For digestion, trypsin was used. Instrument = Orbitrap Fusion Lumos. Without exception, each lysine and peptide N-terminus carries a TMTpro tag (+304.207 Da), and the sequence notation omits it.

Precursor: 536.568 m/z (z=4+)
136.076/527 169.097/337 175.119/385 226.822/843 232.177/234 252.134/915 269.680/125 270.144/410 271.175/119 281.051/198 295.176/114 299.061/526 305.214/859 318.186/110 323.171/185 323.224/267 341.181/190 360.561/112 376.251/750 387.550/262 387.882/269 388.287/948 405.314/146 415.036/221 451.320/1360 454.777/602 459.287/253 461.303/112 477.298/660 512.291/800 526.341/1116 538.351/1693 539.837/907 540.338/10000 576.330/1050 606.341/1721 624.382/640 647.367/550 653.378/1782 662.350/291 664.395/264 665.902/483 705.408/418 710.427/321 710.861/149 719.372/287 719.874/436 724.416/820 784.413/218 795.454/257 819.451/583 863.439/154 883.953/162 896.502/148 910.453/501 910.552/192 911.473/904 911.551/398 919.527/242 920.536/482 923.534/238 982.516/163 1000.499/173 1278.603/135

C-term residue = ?
Lysine (K)

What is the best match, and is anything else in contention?
AEAAKPATAADSK
Reliability: firm
Other possibilities: none found

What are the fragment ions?
m/z 169.097: internal PA
m/z 252.134: internal PAT-H2O
m/z 269.680: y2^2
m/z 270.144: internal PAT
m/z 305.214: whole tag
m/z 318.186: y3-H2O^2
m/z 341.181: internal PATA
m/z 376.251: b1
m/z 451.320: y1
m/z 477.298: a2
m/z 538.351: y2
m/z 540.338: b5^2
m/z 576.330: b3
m/z 624.382: b7^2
m/z 647.367: b4
m/z 653.378: y3
m/z 665.902: b8-H2O^2
m/z 710.427: b9^2
m/z 724.416: y4
m/z 795.454: y5
m/z 896.502: y6

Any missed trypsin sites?
Zero missed sites.

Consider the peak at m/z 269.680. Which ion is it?
Identity of m/z 269.680: y2^2 - the last 2 residues (SK), charge 2+.

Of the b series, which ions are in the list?
b1, b3, b4, b5, b7 and b9.

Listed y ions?
y1, y2, y3, y4, y5 and y6.